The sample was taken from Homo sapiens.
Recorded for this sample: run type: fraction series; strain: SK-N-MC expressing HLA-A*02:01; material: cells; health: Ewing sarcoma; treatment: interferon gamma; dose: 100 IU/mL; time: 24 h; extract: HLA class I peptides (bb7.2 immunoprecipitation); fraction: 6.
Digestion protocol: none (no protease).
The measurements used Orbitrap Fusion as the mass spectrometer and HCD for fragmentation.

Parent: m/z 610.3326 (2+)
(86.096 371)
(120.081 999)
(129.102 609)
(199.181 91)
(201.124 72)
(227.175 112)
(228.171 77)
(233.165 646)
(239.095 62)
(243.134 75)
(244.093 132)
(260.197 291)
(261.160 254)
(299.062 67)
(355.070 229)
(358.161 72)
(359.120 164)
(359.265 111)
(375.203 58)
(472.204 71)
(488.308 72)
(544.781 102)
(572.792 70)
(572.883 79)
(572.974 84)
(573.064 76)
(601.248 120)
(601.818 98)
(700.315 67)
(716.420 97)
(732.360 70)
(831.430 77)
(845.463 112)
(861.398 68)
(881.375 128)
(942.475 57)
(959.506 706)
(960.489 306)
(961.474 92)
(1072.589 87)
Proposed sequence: FLNEDLEVKI (confident, 99%)
Mods: none | Monoisotopic mass: 1218.6496 Da | Precursor mass error: +0.9 ppm | Bond coverage: 8 of 9 | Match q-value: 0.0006 | Species: Homo sapiens
Identified fragments:
(86.096 371) (imm L/I)
(120.081 999) (imm F)
(129.102 609) (unassigned)
(199.181 91) (unassigned)
(201.124 72) (unassigned)
(227.175 112) (unassigned)
(228.171 77) (internal VK)
(233.165 646) (a2)
(239.095 62) (unassigned)
(243.134 75) (internal LE)
(244.093 132) (internal NE)
(260.197 291) (y2)
(261.160 254) (b2)
(299.062 67) (unassigned)
(355.070 229) (unassigned)
(358.161 72) (internal EDL)
(359.120 164) (internal NED)
(359.265 111) (y3)
(375.203 58) (b3)
(472.204 71) (internal LNED)
(488.308 72) (y4)
(544.781 102) (b9 2+)
(572.792 70) (unassigned)
(572.883 79) (unassigned)
(572.974 84) (unassigned)
(573.064 76) (unassigned)
(601.248 120) (unassigned)
(601.818 98) (precursor-NH3 2+)
(700.315 67) (unassigned)
(716.420 97) (y6)
(732.360 70) (b6)
(831.430 77) (unassigned)
(845.463 112) (y7)
(861.398 68) (b7)
(881.375 128) (unassigned)
(942.475 57) (unassigned)
(959.506 706) (y8)
(960.489 306) (unassigned)
(961.474 92) (unassigned)
(1072.589 87) (y9)